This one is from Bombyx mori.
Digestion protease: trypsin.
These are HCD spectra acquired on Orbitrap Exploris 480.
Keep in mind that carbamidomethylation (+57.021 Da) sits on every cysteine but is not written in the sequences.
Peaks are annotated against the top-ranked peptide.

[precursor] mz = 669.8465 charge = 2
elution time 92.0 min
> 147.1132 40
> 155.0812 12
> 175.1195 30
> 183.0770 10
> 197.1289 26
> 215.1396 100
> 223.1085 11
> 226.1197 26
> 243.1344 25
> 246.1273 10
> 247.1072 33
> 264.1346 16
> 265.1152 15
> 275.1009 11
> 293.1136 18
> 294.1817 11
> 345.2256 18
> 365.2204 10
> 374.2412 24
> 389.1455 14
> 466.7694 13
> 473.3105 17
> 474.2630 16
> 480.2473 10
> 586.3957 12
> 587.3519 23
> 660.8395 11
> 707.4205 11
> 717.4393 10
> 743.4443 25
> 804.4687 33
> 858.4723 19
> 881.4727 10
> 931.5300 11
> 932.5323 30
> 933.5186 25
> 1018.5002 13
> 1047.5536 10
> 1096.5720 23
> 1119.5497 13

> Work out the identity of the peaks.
{"y1": 147.1132, "y3": 374.2412, "y4": 473.3105, "y5": 586.3957, "y6": 717.4393, "y7": 804.4687, "y8": 933.5186, "y9": 1096.5720, "b2": 243.1344, "a2": 215.1396, "internal-YE": 293.1136}

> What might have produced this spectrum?
  EIYESMLVNIK | very likely